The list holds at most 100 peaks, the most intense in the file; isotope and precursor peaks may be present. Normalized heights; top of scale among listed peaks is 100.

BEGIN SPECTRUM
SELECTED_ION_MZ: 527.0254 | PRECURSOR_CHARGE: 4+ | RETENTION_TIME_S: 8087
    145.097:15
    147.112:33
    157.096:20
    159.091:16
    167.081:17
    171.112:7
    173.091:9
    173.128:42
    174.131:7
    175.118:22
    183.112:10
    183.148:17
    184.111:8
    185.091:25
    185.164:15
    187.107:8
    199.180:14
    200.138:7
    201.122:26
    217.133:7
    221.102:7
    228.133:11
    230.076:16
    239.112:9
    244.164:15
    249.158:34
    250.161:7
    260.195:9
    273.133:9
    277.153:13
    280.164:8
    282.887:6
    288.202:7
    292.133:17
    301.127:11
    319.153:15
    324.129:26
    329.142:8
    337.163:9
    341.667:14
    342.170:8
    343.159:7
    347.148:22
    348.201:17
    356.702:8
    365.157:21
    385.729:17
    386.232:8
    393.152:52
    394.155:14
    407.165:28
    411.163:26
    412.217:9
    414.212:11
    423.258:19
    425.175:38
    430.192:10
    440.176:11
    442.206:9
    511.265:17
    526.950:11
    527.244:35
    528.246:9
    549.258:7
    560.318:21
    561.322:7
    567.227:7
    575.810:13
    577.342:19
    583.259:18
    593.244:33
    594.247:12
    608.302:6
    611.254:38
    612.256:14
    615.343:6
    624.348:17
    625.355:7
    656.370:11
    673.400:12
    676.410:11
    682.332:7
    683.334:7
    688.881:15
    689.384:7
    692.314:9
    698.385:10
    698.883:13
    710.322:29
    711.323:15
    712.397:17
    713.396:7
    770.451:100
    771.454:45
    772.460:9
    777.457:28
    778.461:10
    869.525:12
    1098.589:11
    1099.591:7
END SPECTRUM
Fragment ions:
mz,ion
147.112,y1
260.195,y2
423.258,y3
560.318,y4
673.400,y5
770.451,y6
385.729,y6^2
869.525,y7
1098.589,y9
698.385,y12^2
324.129,b3
425.175,b4
611.254,b5
710.322,b6
656.370,y5-17
407.165,b4-18
593.244,b5-18
692.314,b6-18
583.259,a5
682.332,a6
329.142,NDV internal
343.159,LND internal
348.201,PLH internal
412.217,PSLN internal
414.212,LHY internal
430.192,SLND internal
511.265,PLHY internal
527.244,PSLND internal
624.348,PLHYL internal
159.091,immonium W
386.232,y6^2 isotope
528.246,PSLND internal isotope
561.322,y4 isotope
594.247,b5-18 isotope
612.256,b5 isotope
625.355,PLHYL internal isotope
683.334,a6 isotope
698.883,y12^2 isotope
711.323,b6 isotope
771.454,y6 isotope
772.460,y6 2nd isotope
1099.591,y9 isotope
Best candidate: DAHTWVPSLNDVPLHYLK (very high)
Formula: C98H145N25O27 | Mass error: -0.8 ppm | Bonds covered: 12 of 17 | Source protein: Mini-chromosome maintenance complex-binding protein (MCMBP, A0A671XU65) | Protein positions: 43-60

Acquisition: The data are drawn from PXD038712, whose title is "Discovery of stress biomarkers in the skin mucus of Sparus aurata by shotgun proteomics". Sample source (organism): Sparus aurata. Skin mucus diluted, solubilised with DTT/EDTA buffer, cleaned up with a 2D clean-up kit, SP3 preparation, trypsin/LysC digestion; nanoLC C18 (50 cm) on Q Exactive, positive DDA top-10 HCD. Conditions of this sample: material: skin mucus; treatment: hypoxia. enzyme=trypsin. Acquisition was done on Q Exactive.